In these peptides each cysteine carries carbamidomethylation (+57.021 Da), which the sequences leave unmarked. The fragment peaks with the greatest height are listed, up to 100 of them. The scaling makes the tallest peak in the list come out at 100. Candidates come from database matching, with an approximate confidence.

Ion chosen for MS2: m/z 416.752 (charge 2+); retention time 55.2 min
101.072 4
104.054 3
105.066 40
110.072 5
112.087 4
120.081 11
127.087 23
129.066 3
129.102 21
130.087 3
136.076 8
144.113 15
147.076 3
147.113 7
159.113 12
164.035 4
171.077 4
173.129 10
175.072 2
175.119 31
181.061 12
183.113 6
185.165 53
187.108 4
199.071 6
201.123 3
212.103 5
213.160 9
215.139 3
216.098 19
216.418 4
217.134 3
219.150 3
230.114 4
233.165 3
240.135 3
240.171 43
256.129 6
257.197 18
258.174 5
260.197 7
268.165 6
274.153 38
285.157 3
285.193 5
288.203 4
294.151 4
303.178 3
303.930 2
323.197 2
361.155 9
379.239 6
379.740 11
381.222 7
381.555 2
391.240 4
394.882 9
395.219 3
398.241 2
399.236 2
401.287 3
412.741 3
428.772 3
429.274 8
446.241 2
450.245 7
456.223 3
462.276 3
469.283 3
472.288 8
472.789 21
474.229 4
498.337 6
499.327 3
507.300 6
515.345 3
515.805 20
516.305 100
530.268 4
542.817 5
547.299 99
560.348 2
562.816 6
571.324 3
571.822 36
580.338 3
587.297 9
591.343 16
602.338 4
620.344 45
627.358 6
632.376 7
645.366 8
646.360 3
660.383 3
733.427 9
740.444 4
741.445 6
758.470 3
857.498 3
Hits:
* VIGTAMIK [probable]
Modifications: none; Cleavages seen: 6 of 7; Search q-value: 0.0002; Protein match: Small ribosomal subunit protein uS17m (Mrps17, Q9CQE3); Position in protein: 17-24; Organism: Mus musculus; Order not shown by the fragments: G3-T4
Annotation: 147.113: y1 | 260.197: y2 | 391.240: y3 | 462.276: y4 | 620.344: y6 | 733.427: y7 | 213.160: b2 | 129.102: y1-H2O | 130.087: y1-NH3 | 602.338: y6-H2O | 185.165: a2 | 104.054: immonium M

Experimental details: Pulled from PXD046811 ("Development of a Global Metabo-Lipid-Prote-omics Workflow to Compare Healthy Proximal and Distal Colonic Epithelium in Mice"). The sample originates from Mus musculus. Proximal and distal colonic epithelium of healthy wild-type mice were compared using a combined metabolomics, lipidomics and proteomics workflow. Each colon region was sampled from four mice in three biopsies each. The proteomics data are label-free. Conditions of this sample: genotype: wild type; health: healthy. Enzyme used for proteolysis: trypsin. Mass spectrometer Q Exactive HF-X, fragmentation HCD.